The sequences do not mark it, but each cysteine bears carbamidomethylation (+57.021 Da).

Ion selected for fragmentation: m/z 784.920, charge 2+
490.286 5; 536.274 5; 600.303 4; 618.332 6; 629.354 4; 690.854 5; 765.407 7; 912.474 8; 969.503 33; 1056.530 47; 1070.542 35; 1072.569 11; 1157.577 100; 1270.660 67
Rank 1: GIQITSGFFQIW[Oxidation]R (medium)
Interpreted peaks:
* 618.332 = y4
* 690.854 = y11-H2O++
* 765.407 = y5
* 912.474 = y6
* 969.503 = y7
* 1056.530 = y8
* 1157.577 = y9
* 1270.660 = y10

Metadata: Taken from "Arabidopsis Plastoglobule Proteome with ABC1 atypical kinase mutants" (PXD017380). Organism of origin: Arabidopsis thaliana. Experimental condition: strain: Col-0; time: 2.5 weeks growth; medium: soil, 16 hour photoperiod. The digestion used trypsin. Instrument: Q Exactive.